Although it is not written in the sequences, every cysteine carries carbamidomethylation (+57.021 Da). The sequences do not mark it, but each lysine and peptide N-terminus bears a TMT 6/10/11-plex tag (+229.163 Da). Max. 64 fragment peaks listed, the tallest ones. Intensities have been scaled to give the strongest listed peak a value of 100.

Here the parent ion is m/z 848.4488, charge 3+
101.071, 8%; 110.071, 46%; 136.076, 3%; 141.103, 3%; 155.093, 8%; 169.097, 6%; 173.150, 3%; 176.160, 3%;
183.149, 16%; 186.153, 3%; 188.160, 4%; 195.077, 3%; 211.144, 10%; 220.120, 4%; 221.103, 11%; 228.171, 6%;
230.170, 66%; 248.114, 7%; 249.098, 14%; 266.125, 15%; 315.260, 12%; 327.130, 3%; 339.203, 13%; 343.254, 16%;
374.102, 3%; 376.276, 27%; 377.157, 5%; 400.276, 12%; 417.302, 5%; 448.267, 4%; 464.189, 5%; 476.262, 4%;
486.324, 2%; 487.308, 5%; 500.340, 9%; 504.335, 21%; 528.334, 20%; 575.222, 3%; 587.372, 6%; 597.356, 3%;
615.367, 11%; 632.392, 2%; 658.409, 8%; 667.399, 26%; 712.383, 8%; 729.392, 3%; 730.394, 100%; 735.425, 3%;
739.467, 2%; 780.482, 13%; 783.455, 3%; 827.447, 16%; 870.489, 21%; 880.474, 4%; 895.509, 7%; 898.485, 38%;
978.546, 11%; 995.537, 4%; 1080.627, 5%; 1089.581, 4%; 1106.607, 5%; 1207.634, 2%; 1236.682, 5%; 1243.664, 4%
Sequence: LGQSDPAPLQHQM[+15.9949]DIYQK
Match confidence: very high
Modified residues: oxidation on M13
Formula: C106[13C]8H181N27[15N]2O34S
Error: -0.4 ppm
Species: Homo sapiens
Order not fixed by the main ion series: L9-Q10, H11-M13
Peak assignments:
* 376.276 = y1
* 504.335 = y2
* 667.399 = y3
* 780.482 = y4
* 895.509 = y5
* 343.254 = b1
* 400.276 = b2
* 528.334 = b3
* 615.367 = b4
* 730.394 = b5
* 827.447 = b6
* 898.485 = b7
* 995.537 = b8
* 1236.682 = b10
* 486.324 = y2-H2O
* 487.308 = y2-NH3
* 978.546 = y6-CH4SO
* 1106.607 = y7-CH4SO
* 1243.664 = y8-CH4SO
* 597.356 = b4-H2O
* 712.383 = b5-H2O
* 880.474 = b7-H2O
* 315.260 = a1
* 500.340 = a3
* 587.372 = a4
* 870.489 = a7
* 141.103 = internal-PA-CO
* 169.097 = internal-PA
* 183.149 = internal-PL-CO
* 211.144 = internal-PL
* 266.125 = internal-QH
* 339.203 = internal-PLQ
* 476.262 = internal-PLQH
* 101.071 = immonium Q
* 110.071 = immonium H
* 136.076 = immonium Y
* 230.170 = whole tag

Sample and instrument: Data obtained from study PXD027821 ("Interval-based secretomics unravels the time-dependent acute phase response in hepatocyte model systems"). Organism(s): Homo sapiens. Sample conditions: material: secretome (cell culture supernatant). The protein sample was treated with trypsin for digestion. Acquisition was done on Q Exactive.